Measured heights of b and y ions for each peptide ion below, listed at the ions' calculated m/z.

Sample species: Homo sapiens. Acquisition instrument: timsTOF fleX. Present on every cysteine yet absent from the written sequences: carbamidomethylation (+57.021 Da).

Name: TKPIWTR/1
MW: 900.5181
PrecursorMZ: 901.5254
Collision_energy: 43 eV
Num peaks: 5
440.287 79 b4
462.246 22 y3
626.366 95 b5
672.383 100 y5
727.414 54 b6

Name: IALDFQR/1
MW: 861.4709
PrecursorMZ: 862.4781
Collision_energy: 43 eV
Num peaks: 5
413.239 73 b4
450.246 59 y3
560.308 52 b5
565.273 67 y4
688.366 100 b6

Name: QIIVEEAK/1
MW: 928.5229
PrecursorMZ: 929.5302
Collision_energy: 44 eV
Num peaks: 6
454.302 96 b4
476.235 50 y4
583.345 32 b5
688.388 100 y6
712.388 12 b6
801.472 45 y7

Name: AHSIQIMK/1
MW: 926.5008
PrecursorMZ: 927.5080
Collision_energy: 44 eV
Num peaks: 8
296.135 100 b3
519.296 54 y4
537.278 42 b5
632.380 49 y5
650.362 47 b6
719.412 36 y6
781.403 73 b7
856.471 51 y7

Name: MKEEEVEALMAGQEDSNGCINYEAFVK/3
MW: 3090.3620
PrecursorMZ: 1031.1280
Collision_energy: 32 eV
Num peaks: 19
464.287 72 y4
746.339 56 b6
756.393 47 y6
788.355 82 b14^2
845.869 100 b15^2
875.382 87 b7
915.902 81 y16^2
946.406 99 b17^2
946.419 43 b8
974.917 75 b18^2
983.520 21 y8
1016.941 57 y18^2
1054.932 37 b19^2
1059.503 61 b9
1073.483 97 y19^2
1143.550 21 y9
1223.057 97 y22^2
1250.027 62 b22^2
1314.615 65 y11

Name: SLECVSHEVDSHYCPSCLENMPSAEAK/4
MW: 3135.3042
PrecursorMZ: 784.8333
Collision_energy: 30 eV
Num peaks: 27
218.150 21 y2
301.661 22 y6^2
347.193 20 y3
424.203 17 y8^2
488.724 27 y9^2
505.262 18 y5
521.237 25 b9^2
545.266 33 y10^2
578.751 21 b10^2
589.265 17 b5
602.314 100 y6
625.281 29 y11^2
690.796 16 b12^2
733.355 35 y7
813.356 17 b7
847.398 28 y8
852.343 25 b14^2
944.385 12 b16^2
976.440 20 y9
1024.401 39 b17^2
1080.943 33 b18^2
1089.525 15 y10
1097.964 22 y19^2
1145.464 16 b19^2
1156.494 16 b10
1202.486 38 b20^2
1268.006 19 b21^2

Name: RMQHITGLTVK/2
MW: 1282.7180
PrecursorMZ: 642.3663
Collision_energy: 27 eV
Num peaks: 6
347.229 100 y3
553.266 35 b4
618.382 37 y6
666.350 38 b5
937.504 52 b8
1038.551 27 b9

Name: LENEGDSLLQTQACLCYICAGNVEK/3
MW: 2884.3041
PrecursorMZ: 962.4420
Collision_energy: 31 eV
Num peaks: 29
276.155 64 y2
375.224 33 y3
445.724 62 y8^2
486.219 31 b4
489.267 75 y4
527.255 46 y9^2
543.241 24 b5
546.288 70 y5
607.271 44 y10^2
617.325 45 y6
658.268 13 b6
743.828 58 y12^2
745.300 30 b7
777.356 52 y7
779.347 100 y13^2
843.376 37 y14^2
858.384 46 b8
890.440 38 y8
893.900 62 y15^2
957.929 40 y16^2
971.468 47 b9
1014.471 49 y17^2
1053.503 36 y9
1099.527 29 b10
1200.553 6 y21^2
1200.574 41 b11
1213.534 46 y10
1328.633 25 b12
1399.670 17 b13

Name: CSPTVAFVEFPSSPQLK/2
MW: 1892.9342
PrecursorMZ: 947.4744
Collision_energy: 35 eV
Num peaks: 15
248.070 88 b2
485.308 53 y4
545.239 85 b5
572.340 91 y5
616.276 85 b6
756.425 100 y7
763.344 92 b7
862.413 58 b8
903.493 54 y8
991.455 55 b9
1032.536 27 y9
1131.604 73 y10
1138.524 34 b10
1278.673 68 y11
1349.710 27 y12

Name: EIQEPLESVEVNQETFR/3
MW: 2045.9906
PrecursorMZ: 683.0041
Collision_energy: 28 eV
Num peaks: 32
243.134 22 b2
322.187 21 y2
340.672 20 y5^2
371.193 12 b3
397.693 32 y6^2
423.235 30 y3
447.227 27 y7^2
500.235 33 b4
511.749 35 y8^2
552.278 93 y4
561.283 18 y9^2
597.288 14 b5
604.799 44 y10^2
669.320 15 y11^2
680.336 100 y5
710.372 43 b6
725.862 23 y12^2
774.389 60 y13^2
794.379 99 y6
838.910 27 y14^2
839.415 60 b7
893.448 78 y7
902.939 21 y15^2
926.447 68 b8
1022.490 67 y8
1025.515 15 b9
1121.559 7 y9
1154.558 31 b10
1208.591 20 y10
1253.626 12 b11
1337.633 10 y11
1367.669 16 b12

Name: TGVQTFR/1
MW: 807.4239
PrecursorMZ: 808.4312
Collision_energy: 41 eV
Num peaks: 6
322.187 86 y2
386.203 100 b4
423.235 64 y3
487.251 72 b5
551.294 92 y4
634.320 79 b6

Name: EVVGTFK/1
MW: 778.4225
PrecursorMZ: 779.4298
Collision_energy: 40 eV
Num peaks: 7
294.181 77 y2
328.187 76 b3
385.208 55 b4
395.229 59 y3
452.250 63 y4
486.256 100 b5
551.319 99 y5